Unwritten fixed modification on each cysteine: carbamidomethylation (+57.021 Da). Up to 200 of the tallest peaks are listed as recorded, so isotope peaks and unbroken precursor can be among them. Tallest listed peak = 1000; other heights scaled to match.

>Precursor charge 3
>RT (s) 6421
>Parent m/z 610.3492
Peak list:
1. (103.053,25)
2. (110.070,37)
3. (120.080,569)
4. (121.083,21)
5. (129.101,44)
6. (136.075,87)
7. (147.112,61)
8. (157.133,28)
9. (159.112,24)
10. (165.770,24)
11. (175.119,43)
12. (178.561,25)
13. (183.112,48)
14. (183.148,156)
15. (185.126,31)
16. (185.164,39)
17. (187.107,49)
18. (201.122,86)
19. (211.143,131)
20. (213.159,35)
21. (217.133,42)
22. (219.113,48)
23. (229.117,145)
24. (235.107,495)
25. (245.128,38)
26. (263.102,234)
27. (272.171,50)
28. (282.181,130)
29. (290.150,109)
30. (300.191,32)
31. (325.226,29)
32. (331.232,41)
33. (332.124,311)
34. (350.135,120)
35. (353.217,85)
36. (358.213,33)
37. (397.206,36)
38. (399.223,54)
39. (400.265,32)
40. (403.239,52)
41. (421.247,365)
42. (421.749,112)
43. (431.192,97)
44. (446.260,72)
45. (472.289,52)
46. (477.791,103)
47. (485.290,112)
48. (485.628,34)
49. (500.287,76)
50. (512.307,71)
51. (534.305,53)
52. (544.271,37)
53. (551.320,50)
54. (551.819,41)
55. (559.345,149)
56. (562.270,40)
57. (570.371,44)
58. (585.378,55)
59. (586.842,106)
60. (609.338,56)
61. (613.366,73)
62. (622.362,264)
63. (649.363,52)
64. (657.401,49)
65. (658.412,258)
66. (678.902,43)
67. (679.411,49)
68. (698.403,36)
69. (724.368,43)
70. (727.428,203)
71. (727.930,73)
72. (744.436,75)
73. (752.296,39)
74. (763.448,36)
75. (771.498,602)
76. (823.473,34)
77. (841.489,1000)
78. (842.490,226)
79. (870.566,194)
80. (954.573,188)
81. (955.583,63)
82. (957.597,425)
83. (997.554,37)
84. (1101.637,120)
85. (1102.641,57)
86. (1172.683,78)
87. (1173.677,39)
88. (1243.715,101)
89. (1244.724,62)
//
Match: LDFPLAAFLPSSGLKPR
Probability correct: 99%
Competing matches: nothing close
Mods: none
Calculated monoisotopic mass: 1828.0247 Da
Mass error: +0.6 ppm
Explained intensity: 63%
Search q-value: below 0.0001
Protein match: Zinc carboxypeptidase, putative (TGME49_253170, S8FDR8)
Protein's organism: Toxoplasma gondii
Observed mass: 1828.026 Da
Stretches of unproven order: L1-D2, G13-L14
Peak labels: [(841.489, "y_8"), (120.080, "imm. F"), (235.107, "internal DF-28"), (421.247, "y_8(2+)"), (622.362, "y_12(2+)"), (263.102, "internal DF"), (842.490, "y_8 iso1"), (727.428, "y_14(2+)"), (954.573, "y_9"), (183.148, "internal PL-28"), (229.117, "b_2"), (211.143, "internal PL"), (282.181, "internal PLA"), (1101.637, "y_10"), (421.749, "y_8(2+) iso1"), (485.290, "y_14(3+)"), (290.150, "internal AAF"), (586.842, "y_11(2+)"), (477.791, "y_9(2+)"), (1243.715, "y_12"), (201.122, "a_2"), (353.217, "internal PLAA"), (1172.683, "y_11"), (500.287, "internal PLAAF"), (744.436, "y_7"), (727.930, "y_14(2+) iso1"), (613.366, "internal PLAAFL"), (955.583, "y_9 iso1"), (1244.724, "y_12 iso1"), (1102.641, "y_10 iso1"), (272.171, "y_2"), (551.320, "y_10(2+)"), (657.401, "y_6"), (219.113, "internal AF"), (570.371, "y_5"), (175.119, "y_1"), (678.902, "y_13(2+)"), (217.133, "internal FP-28"), (551.819, "y_10(2+) iso1"), (1173.677, "y_11 iso1"), (245.128, "internal FP"), (823.473, "y_8-18"), (485.628, "y_14(3+) iso1"), (358.213, "internal FPL"), (400.265, "y_3"), (185.126, "internal LA"), (157.133, "internal LA-28"), (121.083, "imm. F iso1")]

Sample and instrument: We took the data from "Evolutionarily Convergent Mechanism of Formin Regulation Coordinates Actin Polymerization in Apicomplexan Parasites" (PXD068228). Species sampled: Toxoplasma gondii ME49. Digestion protease: trypsin. The instrument was Orbitrap Eclipse.